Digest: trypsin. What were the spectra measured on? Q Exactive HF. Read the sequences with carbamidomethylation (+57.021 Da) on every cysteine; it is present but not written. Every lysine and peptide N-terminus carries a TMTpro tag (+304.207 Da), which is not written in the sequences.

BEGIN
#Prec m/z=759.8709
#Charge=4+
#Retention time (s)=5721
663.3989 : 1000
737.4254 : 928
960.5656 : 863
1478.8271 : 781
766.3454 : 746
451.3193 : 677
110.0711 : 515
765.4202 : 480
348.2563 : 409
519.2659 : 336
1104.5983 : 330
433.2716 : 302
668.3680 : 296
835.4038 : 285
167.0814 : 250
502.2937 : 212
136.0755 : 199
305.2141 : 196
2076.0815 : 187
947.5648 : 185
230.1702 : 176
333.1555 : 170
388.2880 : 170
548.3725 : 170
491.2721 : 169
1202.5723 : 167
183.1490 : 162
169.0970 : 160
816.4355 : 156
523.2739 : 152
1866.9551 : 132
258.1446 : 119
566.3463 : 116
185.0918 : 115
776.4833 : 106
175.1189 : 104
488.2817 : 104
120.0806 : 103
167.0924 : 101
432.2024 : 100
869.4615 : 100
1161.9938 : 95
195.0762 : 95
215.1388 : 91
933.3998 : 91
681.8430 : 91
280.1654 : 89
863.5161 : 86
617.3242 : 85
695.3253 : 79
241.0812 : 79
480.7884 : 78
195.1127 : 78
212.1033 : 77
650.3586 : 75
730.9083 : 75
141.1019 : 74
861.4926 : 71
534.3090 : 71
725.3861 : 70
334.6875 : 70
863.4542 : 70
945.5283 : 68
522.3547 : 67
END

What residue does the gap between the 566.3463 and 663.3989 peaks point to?
Gap 97.0526: proline (P), residue mass 97.0528.

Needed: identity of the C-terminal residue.
K (lysine).

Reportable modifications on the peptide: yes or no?
Yes - phosphorylation on S2 and phosphorylation on S4.

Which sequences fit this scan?
QS[Phospho]PS[Phospho]PPLEEEPGGLGHPSLPDK - confident

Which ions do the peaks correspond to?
[(110.07, "imm H"), (167.08, "internal-PS-H2O"), (185.09, "internal-PS"), (195.11, "internal-PP"), (212.10, "internal-PGG"), (305.21, "whole tag"), (433.27, "b1"), (451.32, "y1"), (480.79, "y6++"), (502.29, "b2-H3PO4"), (519.27, "internal-PGGLGH"), (566.35, "y2"), (663.40, "y3"), (695.33, "internal-PPLEEE"), (730.91, "y12-H2O++"), (766.35, "b4-H3PO4"), (776.48, "y4"), (863.52, "y5"), (960.57, "y6"), (1202.57, "b8-H3PO4"), (1478.83, "y12"), (2076.08, "y17")]

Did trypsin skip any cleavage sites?
None were missed.

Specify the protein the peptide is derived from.
3',5'-cyclic-AMP phosphodiesterase 4A (Pde4a, P54748), residues 671 to 692.